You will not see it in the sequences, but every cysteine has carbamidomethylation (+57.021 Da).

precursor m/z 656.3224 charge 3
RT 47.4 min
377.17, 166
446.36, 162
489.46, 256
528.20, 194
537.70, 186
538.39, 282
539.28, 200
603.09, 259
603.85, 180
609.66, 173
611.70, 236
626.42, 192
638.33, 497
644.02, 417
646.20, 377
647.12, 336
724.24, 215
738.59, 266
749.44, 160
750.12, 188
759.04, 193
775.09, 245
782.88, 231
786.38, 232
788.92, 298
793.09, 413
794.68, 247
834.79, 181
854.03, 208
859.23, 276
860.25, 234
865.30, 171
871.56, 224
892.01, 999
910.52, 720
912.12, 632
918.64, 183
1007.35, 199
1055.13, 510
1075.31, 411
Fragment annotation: y(7) = 912.12, y(8) = 1075.31, y(8)++ = 538.39, y(10)++ = 644.02, y(13)++ = 782.88, b(8) = 793.09, b(9) = 892.01, b(9)++ = 446.36, b(10) = 1055.13, b(10)++ = 528.20, b(11)++ = 609.66, b(13)++ = 724.24, b(14)++ = 788.92, b(15)++ = 854.03, b(16)++ = 910.52, b(8)-H2O = 775.09
Putative peptide: TEATGYGLVYYTQEMLK
Certainty: 0.90
Error: +3.0 ppm
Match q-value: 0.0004
Protein: Glutamate dehydrogenase (C8U37_101216, A0A2T5IRC4)
Taxon: Trichococcus patagoniensis
Observed mass: 1965.945 Da

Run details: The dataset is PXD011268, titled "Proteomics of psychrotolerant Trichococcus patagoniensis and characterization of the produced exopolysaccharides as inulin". The sample analysed here came from Trichococcus patagoniensis. The sample: strain: DSM 18806T; material: cells; treatment: growth at 30 °C; extract: French press lysate, in-gel tryptic digest; fraction: gel slice b. Protease for the digest: trypsin. Acquisition: CID on LTQ Orbitrap. Fragments were measured at unit resolution, so match them within 0.5 m/z.